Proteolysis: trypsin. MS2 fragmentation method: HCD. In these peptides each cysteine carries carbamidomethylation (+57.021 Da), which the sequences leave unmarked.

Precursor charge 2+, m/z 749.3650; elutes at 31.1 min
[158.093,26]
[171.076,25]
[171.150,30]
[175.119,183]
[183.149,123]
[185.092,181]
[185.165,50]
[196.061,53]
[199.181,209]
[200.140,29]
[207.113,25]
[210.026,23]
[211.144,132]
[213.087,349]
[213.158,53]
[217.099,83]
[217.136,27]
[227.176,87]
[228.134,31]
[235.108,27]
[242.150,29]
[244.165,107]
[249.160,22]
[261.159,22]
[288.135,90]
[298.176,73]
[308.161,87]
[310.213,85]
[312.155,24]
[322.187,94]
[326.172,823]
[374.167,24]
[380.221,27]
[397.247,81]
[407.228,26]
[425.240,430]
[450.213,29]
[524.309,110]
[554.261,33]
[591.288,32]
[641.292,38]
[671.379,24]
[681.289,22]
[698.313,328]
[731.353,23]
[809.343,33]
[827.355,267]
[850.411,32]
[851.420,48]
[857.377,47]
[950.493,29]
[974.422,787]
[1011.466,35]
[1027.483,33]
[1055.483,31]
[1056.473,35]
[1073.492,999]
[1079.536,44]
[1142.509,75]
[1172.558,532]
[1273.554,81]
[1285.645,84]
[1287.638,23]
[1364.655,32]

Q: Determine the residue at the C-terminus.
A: Arginine, i.e. R.

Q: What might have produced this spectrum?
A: DPIVVFEGSYSER (almost certain)

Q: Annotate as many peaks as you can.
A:
ion	m/z
y1-NH3	158.093
y1	175.119
internal PI-CO	183.149
a2	185.092
internal IV-CO	185.165
internal PI	211.144
b2	213.087
internal IV	213.158
a3	298.176
b3-H2O	308.161
internal PIV	310.213
b3	326.172
y3-NH3	374.167
a4	397.247
b4-H2O	407.228
b4	425.240
b5	524.309
y4	554.261
y5	641.292
b6	671.379
y6-NH3	681.289
y6	698.313
y7-H2O	809.343
y7	827.355
y8	974.422
y9-H2O	1055.483
y9-NH3	1056.473
y9	1073.492
y10	1172.558
y11	1285.645

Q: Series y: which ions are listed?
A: y1, y4, y5, y6, y7, y8, y9, y10 and y11.